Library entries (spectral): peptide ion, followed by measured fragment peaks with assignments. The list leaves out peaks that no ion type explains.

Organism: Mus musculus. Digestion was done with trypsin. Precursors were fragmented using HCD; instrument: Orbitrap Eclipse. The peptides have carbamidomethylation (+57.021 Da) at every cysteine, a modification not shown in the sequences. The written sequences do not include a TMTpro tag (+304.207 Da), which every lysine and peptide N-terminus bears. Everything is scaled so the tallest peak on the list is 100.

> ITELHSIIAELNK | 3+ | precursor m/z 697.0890
493.285 = 100 <b6^2>
484.280 = 86 <b6-H2O^2>
761.472 = 65 <b4>
449.769 = 60 <b5^2>
451.320 = 51 <y1>
110.071 = 43 <imm H>
648.388 = 40 <b3>
540.822 = 39 <b7-H2O^2>
565.363 = 35 <y2>
878.525 = 32 <y5>
678.446 = 23 <y3>
549.827 = 17 <b7^2>
305.215 = 15 <intact tag>
991.608 = 15 <y6>
807.488 = 15 <y4>
606.369 = 14 <b8^2>
418.298 = 12 <b1>
641.888 = 7 <b9^2>
733.478 = 7 <a4>
706.409 = 6 <b10^2>
1191.723 = 6 <y8>
225.098 = 5 <int. HS>
898.530 = 5 <b5>
519.346 = 4 <b2>
207.088 = 4 <int. HS-H2O>
1104.690 = 4 <y7>
789.477 = 4 <y4-H2O>
548.336 = 3 <y2-NH3>
985.560 = 3 <b6>
ID confidence: 99%

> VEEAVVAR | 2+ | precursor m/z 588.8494
175.119 = 100 <y1>
733.404 = 96 <b4>
832.472 = 83 <b5>
515.330 = 67 <y5>
662.367 = 48 <b3>
644.372 = 46 <y6>
773.414 = 35 <y7>
404.283 = 31 <b1>
931.540 = 29 <b6>
305.215 = 26 <intact tag>
229.130 = 22 <y2-NH3>
533.326 = 18 <b2>
246.156 = 17 <y2>
158.092 = 16 <y1-NH3>
330.130 = 16 <int. EEA>
376.288 = 15 <a1>
328.198 = 14 <y3-NH3>
345.224 = 11 <y3>
429.198 = 11 <int. EEAV>
444.293 = 9 <y4>
804.478 = 8 <a5>
112.087 = 8 <imm R-NH3>
705.409 = 7 <a4>
579.843 = 5 <p-H2O^2>
634.372 = 5 <a3>
157.108 = 5 <y1-H2O>
ID confidence: 99%

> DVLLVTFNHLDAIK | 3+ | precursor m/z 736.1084
451.319 = 100 <y1>
745.477 = 67 <b4>
632.393 = 59 <b3>
110.071 = 56 <imm H>
750.466 = 55 <y4>
844.545 = 34 <b5>
635.440 = 34 <y3>
120.081 = 31 <imm F>
863.550 = 27 <y5>
519.309 = 27 <b2>
564.404 = 25 <y2>
305.214 = 20 <intact tag>
786.440 = 20 <b11^2>
420.241 = 19 <b1>
927.582 = 17 <b6-H2O>
945.592 = 16 <b6>
1206.703 = 15 <b8>
663.375 = 11 <b9-H2O^2>
730.434 = 11 <p-NH3^3>
672.886 = 11 <y9-H2O^2>
822.461 = 10 <b12^2+i>
1074.650 = 10 <b7-H2O>
672.385 = 9 <b9^2>
821.961 = 9 <b12^2>
251.150 = 8 <int. HL>
500.808 = 7 <y6^2>
1000.609 = 7 <y6>
223.155 = 7 <int. HL-CO>
363.165 = 6 <int. TFN>
201.123 = 5 <int. VT>
ID confidence: 99%

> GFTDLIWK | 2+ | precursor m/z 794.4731
725.378 = 100 <b4>
637.399 = 84 <y2>
838.462 = 83 <b5>
951.546 = 79 <b6>
451.320 = 61 <y1>
750.483 = 25 <y3>
863.566 = 24 <y4>
305.214 = 22 <intact tag>
1137.625 = 16 <b7>
362.236 = 16 <b1>
509.304 = 14 <b2>
923.551 = 12 <a6>
610.352 = 11 <b3>
810.467 = 9 <a5>
120.081 = 9 <imm F>
978.593 = 9 <y5>
481.309 = 8 <a2>
1079.640 = 8 <y6>
1109.627 = 6 <a7>
1226.708 = 5 <y7>
159.092 = 4 <imm W>
785.468 = 4 <p-H2O^2>
707.368 = 3 <b4-H2O>
582.357 = 3 <a3>
334.241 = 2 <a1>
933.535 = 2 <b6-H2O>
620.372 = 2 <y2-NH3>
ID confidence: 99%